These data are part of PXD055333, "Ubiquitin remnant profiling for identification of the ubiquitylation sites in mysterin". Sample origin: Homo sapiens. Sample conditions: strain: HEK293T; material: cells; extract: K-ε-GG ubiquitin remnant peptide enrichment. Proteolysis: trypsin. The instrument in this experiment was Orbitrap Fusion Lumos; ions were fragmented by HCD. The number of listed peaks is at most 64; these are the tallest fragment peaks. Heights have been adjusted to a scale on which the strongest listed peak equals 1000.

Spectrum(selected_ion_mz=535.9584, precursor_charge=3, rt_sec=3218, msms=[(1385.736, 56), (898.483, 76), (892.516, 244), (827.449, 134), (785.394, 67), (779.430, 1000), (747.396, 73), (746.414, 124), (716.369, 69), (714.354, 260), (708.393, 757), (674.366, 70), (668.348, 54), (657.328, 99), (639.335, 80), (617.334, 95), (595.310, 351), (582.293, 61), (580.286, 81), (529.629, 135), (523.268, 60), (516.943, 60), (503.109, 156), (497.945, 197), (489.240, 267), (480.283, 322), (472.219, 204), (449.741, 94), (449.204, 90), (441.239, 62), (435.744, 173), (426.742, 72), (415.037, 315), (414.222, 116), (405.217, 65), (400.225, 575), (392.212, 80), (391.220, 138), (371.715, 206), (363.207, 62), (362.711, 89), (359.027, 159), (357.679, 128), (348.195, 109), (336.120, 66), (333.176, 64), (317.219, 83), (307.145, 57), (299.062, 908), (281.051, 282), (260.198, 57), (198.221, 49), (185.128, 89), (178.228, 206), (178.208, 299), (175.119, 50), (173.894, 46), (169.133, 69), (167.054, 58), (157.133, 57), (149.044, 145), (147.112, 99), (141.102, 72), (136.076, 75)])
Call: ERGEK[+114.0429]LALDYGIK (confidence 0.50) or ERGEK[+114.0429]LAIDYGIK (confidence 0.50)
Mass alone cannot separate the I and L versions.
Precursor neutral mass: 1604.853 Da
Fragment annotation (first sequence):
* 136.076 = imm Y
* 147.112 = y1
* 260.198 = y2
* 317.219 = y3
* 336.120 = internal DYG
* 357.679 = b5²⁺
* 405.217 = b6-H2O²⁺
* 414.222 = b6²⁺
* 449.204 = internal LDYG
* 449.741 = b7²⁺
* 472.219 = b4
* 480.283 = y4
* 595.310 = y5
* 708.393 = y6
* 714.354 = b5
* 779.430 = y7
* 892.516 = y8
* 898.483 = b7